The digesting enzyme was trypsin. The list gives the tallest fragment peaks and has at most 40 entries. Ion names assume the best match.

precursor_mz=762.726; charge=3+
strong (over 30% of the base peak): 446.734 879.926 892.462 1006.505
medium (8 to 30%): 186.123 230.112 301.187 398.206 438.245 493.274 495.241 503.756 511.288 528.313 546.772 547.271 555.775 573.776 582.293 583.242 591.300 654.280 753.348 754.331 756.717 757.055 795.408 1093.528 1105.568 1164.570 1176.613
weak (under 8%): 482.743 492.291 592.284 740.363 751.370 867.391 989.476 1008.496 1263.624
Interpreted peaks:
y8	892.462
y9	1006.505
y17²⁺	879.926
y8²⁺	446.734
b5-NH3	511.288
y10	1105.568
parent-NH3³⁺	757.055
y9²⁺	503.756
b12-H2O²⁺	582.293
internal PGNQGE	583.242
y3	301.187
b12²⁺	591.300
b11-NH3²⁺	547.271
y7	795.408
y11	1176.613
b5	528.313
y4	438.245
b12-NH3	1164.570
b2	230.112
parent-H2O³⁺	756.717
b11²⁺	555.775
internal GK	186.123
b11-H2O²⁺	546.772
b11-NH3	1093.528
y9-NH3²⁺	495.241
y7²⁺	398.206
b13-NH3	1263.624
y9-NH3	989.476
internal PTQQH	592.284
b10-NH3²⁺	482.743
Possible sequences: {"QTGKLPGNQGEAVNPTQQHGPK": "90%"}
Molecular formula: C96H156N32O33
Monoisotopic mass: 2285.1513 Da
Share of listed intensity explained: 87%
Bond coverage: 9 of 21
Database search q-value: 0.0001
Precursor neutral mass: 2285.156 Da
Residues whose order the peaks leave open: Q1-T2, G3-L5, P6-E11, T16-Q18, G20-K22